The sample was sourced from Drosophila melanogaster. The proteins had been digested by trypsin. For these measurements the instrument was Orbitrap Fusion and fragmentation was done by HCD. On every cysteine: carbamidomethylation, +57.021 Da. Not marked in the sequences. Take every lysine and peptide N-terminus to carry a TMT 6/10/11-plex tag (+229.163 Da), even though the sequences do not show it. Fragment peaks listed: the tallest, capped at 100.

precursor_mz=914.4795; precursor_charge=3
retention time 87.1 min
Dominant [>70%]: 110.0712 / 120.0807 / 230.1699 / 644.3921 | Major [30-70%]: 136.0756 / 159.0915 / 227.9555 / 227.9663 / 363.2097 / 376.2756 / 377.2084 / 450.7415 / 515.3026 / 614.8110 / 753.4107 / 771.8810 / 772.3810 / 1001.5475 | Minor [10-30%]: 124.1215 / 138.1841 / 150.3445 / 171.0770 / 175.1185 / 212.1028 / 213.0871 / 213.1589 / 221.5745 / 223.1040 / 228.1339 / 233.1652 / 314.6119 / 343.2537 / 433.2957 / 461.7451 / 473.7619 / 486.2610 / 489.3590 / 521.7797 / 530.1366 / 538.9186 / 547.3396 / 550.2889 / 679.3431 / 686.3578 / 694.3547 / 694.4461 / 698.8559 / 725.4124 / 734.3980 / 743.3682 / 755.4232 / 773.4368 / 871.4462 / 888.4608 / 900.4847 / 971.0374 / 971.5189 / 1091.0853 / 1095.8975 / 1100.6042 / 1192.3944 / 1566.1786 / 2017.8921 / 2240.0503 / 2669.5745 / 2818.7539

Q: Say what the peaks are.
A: tag ion 230.1699 | y4 644.3921 | imm. F 120.0807 | imm. H 110.0712 | b5^2+ 377.2084 | y1 376.2756 | b6^2+ 450.7415 | b13^2+ M+1 772.3810 | b10^2+ 614.8110 | b3 515.3026 | imm. W 159.0915 | y7 1001.5475 | b13^2+ 771.8810 | b5 753.4107 | b9^2+ 550.2889 | y8 1100.6042 | y3 547.3396 | b7^2+ 486.2610 | b12^2+ 743.3682 | y2 433.2957 | y6 888.4608 | b6 900.4847 | y5 773.4368 | a5 725.4124 | b1 343.2537 | b7 971.5189 | y5-H2O 755.4232 | b8^2+ 521.7797 | internal VL 213.1589 | internal AGV 228.1339 | internal PN 212.1028

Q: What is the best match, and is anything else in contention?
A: IGDTHFAAGEWAGVVLDEPNGK [near certain, 99%]

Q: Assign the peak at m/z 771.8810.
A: m/z 771.8810 is labelled b13^2+, which refers to the first 13 residues (IGDTHFAAGEWAG), charge 2+.

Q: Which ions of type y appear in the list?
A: y1, y2, y3, y4, y5, y6, y7 and y8.